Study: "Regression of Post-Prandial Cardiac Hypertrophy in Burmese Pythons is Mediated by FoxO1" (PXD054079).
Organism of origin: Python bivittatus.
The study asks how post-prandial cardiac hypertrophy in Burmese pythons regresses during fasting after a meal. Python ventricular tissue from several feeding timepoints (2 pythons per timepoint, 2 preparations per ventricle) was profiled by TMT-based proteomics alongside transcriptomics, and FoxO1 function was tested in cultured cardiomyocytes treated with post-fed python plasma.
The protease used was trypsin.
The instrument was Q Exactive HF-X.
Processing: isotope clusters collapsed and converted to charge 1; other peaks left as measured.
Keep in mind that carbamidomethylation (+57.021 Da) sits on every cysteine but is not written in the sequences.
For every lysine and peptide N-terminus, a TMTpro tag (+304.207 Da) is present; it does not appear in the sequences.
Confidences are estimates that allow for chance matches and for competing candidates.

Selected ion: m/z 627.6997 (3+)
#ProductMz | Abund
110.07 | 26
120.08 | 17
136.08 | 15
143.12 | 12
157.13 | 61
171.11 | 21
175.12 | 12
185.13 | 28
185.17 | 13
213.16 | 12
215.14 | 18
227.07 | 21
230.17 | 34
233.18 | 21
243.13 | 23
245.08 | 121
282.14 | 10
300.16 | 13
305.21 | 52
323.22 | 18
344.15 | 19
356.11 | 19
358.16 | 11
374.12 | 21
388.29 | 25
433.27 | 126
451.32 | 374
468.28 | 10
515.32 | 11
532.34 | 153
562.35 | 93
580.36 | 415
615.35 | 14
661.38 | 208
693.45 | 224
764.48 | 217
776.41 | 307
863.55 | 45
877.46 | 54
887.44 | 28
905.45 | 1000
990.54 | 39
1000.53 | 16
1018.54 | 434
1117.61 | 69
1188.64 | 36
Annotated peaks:
ion	m/z
int VA-CO	143.12
int AL-CO	157.13
int VA	171.11
int AL	185.13
int LV-CO	185.17
int LV	213.16
int EL-CO	215.14
int ED-H2O	227.07
int EL	243.13
int ED	245.08
cleaved tag	305.21
int VED	344.15
int EDE-H2O	356.11
int DEL	358.16
int EDE	374.12
b1	433.27
y1	451.32
b2-NH3	515.32
b2	532.34
y2-H2O	562.35
y2	580.36
b3	661.38
y3	693.45
y4	764.48
b4	776.41
y5	863.55
a5	877.46
b5-H2O	887.44
b5	905.45
a6	990.54
b6-H2O	1000.53
b6	1018.54
b7	1117.61
b8	1188.64
Call: QVEDELVALQ[Deamidated]K - 99%
Monoisotopic mass: 1880.0752 Da
Error: +1.1 ppm
Intensity explained: 95%
Organism: Python bivittatus
Residues whose order the peaks leave open: none